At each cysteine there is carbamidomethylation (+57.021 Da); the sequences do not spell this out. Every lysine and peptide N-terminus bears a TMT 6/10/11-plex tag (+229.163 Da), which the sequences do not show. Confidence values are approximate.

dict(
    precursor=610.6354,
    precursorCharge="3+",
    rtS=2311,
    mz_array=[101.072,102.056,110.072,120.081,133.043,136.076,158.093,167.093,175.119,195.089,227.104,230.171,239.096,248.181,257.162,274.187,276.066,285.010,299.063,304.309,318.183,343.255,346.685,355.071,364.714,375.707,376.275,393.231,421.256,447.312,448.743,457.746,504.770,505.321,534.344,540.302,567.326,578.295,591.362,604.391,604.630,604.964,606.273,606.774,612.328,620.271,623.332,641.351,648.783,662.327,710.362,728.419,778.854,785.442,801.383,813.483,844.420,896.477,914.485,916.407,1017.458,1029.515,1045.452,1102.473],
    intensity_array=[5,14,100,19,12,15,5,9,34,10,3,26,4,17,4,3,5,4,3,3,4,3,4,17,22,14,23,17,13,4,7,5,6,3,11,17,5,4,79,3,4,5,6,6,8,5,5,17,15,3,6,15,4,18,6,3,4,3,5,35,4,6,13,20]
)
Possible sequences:
#1 YFTCDEGHGIFVR	0.99
Modified residues: only the fixed ones; Molecular formula: C80[13C]4H121N20[15N]O23S; Matched intensity: 78%; Bond coverage: 12 of 12; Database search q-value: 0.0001; Residues whose order the peaks leave open: none
Peak identities: 110.072 immonium H | 591.362 y5 | 916.407 b5 | 175.119 y1 | 230.171 whole tag | 364.714 y6++ | 1102.473 b7 | 120.081 immonium F | 785.442 y7 | 393.231 b1 | 540.302 b2 | 641.351 b3 | 728.419 y6 | 136.076 immonium Y | 648.783 b9++ | 102.056 immonium E | 1045.452 b6 | 421.256 y3 | 133.043 immonium C(cam) | 534.344 y4 | 195.089 internal GH | 167.093 internal GH-CO | 448.743 y8-H2O++ | 1029.515 y9 | 801.383 b4 | 620.271 b8++ | 914.485 y8 | 457.746 y8++ | 158.093 y1-NH3 | 604.964 precursor-NH3+++ | 276.066 internal CD | 318.183 internal GIF | 257.162 y2-NH3 | 1017.458 a6 | 604.630 precursor-H2O+++ | 778.854 b11++ | 274.187 y2 | 896.477 y8-H2O

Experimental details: Sampled organism(s): Rattus norvegicus. The sample: material: adenohypophysis; multiplexed conditions: negative control and GnRH (gonadorelin) treated. Proteolysis: trypsin. Acquisition details: instrument Q Exactive HF, fragmentation HCD.